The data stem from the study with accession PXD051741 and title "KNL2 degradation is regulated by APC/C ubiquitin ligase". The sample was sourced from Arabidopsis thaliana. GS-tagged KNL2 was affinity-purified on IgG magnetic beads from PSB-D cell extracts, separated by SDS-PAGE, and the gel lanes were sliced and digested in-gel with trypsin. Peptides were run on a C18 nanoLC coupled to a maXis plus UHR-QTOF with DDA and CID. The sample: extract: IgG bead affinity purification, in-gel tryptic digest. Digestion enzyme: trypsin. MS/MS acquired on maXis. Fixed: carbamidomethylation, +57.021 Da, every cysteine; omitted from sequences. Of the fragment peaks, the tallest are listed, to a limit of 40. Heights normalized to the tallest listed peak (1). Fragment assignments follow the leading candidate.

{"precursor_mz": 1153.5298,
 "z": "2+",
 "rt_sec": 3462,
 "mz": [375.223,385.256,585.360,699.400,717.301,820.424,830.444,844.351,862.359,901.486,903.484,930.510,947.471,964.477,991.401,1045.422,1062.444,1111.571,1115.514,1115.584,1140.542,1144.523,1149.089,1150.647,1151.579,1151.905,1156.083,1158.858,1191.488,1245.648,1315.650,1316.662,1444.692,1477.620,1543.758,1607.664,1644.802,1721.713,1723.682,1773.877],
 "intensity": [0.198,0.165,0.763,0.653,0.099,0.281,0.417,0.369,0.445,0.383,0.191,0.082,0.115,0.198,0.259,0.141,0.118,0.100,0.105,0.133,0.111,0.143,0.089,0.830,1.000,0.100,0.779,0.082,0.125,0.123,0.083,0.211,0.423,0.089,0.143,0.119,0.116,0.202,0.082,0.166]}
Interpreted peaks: y3+ at 375.223, y5+ at 585.360, y6+ at 699.400, y7+ at 830.444, y8+ at 901.486, y10+ at 1115.584, y12+ at 1315.650, y13+ at 1444.692, y14+ at 1543.758, y15+ at 1644.802, b8+ at 862.359, b9+ at 991.401, b10+ at 1062.444, b11+ at 1191.488, b15+ at 1607.664, b16+ at 1721.713, b8-H2O+ at 844.351, b10-NH3+ at 1045.422, prec-H2O++ at 1144.523
Putative peptide: DSAMEQTVEAEDVAMNPIVEK (99%)
Formula: C95H156N24O38S2
Calculated mass: 2305.0454 Da
Precursor error: -0.1 ppm
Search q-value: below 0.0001
Residues the ladder does not order: D1-Q6, D12-V13, P17-I18, V19-K21